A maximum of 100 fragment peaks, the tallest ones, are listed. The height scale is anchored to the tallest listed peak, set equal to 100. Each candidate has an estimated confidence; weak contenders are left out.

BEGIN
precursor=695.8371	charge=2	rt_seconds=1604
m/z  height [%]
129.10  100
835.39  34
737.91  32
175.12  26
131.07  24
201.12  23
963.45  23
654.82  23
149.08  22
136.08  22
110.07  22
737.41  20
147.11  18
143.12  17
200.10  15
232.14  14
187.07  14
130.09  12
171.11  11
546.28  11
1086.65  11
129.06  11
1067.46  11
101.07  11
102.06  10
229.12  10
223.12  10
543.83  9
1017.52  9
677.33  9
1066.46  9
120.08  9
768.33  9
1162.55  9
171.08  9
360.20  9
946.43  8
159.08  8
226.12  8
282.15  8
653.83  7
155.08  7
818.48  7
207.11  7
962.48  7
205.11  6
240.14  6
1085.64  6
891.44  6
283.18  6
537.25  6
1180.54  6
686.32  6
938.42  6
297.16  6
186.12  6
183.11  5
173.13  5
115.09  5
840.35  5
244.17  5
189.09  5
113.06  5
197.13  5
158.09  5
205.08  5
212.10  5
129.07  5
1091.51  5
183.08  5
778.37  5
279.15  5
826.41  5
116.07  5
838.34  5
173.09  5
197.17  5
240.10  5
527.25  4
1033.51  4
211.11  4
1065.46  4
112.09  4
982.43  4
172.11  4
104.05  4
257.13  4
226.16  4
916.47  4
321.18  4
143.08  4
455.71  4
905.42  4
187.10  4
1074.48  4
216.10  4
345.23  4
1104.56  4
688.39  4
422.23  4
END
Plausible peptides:
1. EVAQQGTMWQGR (prob. 0.99)
Formula: C58H91N19O19S; Calculated monoisotopic mass: 1389.6459 Da; Mass error: +9.9 ppm; Intensity explained: 25%; Cleavages seen: 10 of 11; Organism: Homo sapiens; Measured neutral mass: 1389.660 Da
Fragment assignments: 101.07 is immonium Q, 102.06 is a1+, 104.05 is immonium M, 112.09 is immonium R-NH3, 158.09 is y1-NH3+, 175.12 is y1+, 201.12 is a2+, 211.11 is b2-H2O+, 229.12 is b2+, 232.14 is y2+, 282.15 is b3-H2O+, 360.20 is y3+, 537.25 is y9-H2O++, 546.28 is y4+, 677.33 is y5+, 778.37 is y6+, 835.39 is y7+, 946.43 is y8-NH3+, 963.45 is y8+, 1074.48 is y9-NH3+, 1091.51 is y9+, 1162.55 is y10+

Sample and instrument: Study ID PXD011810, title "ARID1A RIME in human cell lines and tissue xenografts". Origin (species): Homo sapiens. DSG and formaldehyde double crosslinking, chromatin isolation, antibody immunoprecipitation with Protein A Dynabeads, on-bead trypsin digestion, C18 cleanup; non-quantitative runs on Q Exactive HF with data-dependent top-10 HCD MS2. Sample details: treatment: BRG1 immunoprecipitation; extract: chromatin-bound proteins (RIME); method: Q Exactive HF, data-dependent MS2, label-free. Proteins were subjected to digestion with trypsin. Peptide fragmentation: HCD.